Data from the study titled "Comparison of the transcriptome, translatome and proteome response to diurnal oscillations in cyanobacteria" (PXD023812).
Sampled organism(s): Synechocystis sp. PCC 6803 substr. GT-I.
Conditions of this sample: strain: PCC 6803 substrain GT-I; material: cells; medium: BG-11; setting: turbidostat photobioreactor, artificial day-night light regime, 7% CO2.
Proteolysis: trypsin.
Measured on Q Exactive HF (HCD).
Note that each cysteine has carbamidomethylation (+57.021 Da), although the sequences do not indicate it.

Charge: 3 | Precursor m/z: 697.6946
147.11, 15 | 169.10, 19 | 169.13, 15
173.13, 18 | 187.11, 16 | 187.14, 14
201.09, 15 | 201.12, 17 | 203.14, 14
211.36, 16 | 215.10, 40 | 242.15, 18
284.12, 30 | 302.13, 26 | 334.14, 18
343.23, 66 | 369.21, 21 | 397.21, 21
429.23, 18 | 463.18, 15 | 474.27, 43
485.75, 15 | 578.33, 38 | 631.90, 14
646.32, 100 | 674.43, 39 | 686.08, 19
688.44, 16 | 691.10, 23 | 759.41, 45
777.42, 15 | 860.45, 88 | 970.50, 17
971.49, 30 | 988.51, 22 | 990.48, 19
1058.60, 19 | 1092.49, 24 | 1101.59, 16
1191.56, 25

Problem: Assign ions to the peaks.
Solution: 147.11 = y1 | 343.23 = y3 | 474.27 = y4 | 646.32 = y6 | 759.41 = y7 | 860.45 = y8 | 988.51 = y9 | 1101.59 = y10 | 215.10 = b2 | 302.13 = b3 | 990.48 = b9 | 970.50 = y9-H2O | 971.49 = y9-NH3 | 485.75 = y9-H2O²⁺ | 284.12 = b3-H2O | 397.21 = b4-H2O | 187.11 = a2 | 173.13 = internal SI-CO | 201.09 = internal AE | 201.12 = internal SI | 242.15 = internal LQ | 334.14 = internal DFA | 429.23 = internal DSIL | 463.18 = internal DFAE

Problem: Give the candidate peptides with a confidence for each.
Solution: VDSILDFAELQTLGDMPVK
Confidence: near certain, 99%

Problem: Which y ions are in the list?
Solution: y1, y3, y4, y6, y7, y8, y9 and y10.

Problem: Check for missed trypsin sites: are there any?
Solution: No.

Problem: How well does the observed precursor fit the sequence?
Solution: Computed m/z 697.6941, giving +0.7 ppm error.